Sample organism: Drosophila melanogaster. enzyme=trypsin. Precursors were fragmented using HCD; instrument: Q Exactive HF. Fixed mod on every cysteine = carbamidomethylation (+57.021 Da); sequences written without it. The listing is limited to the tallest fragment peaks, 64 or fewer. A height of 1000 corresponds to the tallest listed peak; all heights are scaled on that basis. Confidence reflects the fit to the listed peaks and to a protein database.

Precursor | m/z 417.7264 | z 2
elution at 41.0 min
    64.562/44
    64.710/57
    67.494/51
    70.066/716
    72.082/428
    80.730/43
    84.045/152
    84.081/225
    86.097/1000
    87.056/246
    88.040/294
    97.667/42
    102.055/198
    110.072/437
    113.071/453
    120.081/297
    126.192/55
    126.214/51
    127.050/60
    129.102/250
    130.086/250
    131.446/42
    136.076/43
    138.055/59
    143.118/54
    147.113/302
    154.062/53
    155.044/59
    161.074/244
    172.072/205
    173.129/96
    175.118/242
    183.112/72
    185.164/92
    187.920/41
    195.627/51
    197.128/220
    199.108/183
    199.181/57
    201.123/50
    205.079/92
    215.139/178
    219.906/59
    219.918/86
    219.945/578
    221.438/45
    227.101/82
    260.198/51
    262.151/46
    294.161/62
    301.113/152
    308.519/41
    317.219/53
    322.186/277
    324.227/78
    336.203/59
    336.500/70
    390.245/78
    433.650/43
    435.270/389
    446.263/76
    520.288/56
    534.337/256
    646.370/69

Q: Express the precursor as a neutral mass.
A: 833.438 Da [(m/z − 1.00728) × 2].

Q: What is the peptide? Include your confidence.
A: NGEVIFR 0.98

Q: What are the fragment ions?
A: V immonium (72.082), E-H2O immonium (84.045), L/I immonium (86.097), a1 (87.056), E immonium (102.055), F immonium (120.081), b2-H2O (154.062), b2-NH3 (155.044), b2 (172.072), y1 (175.118), b3 (301.113), y2 (322.186), y3 (435.270), y4 (534.337)

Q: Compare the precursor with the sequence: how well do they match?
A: Taking 417.7271 as the calculated m/z, the error equals -1.6 ppm.

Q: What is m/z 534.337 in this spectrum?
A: The peak at m/z 534.337 belongs to y4, i.e. the last 4 residues (VIFR), charge 1+.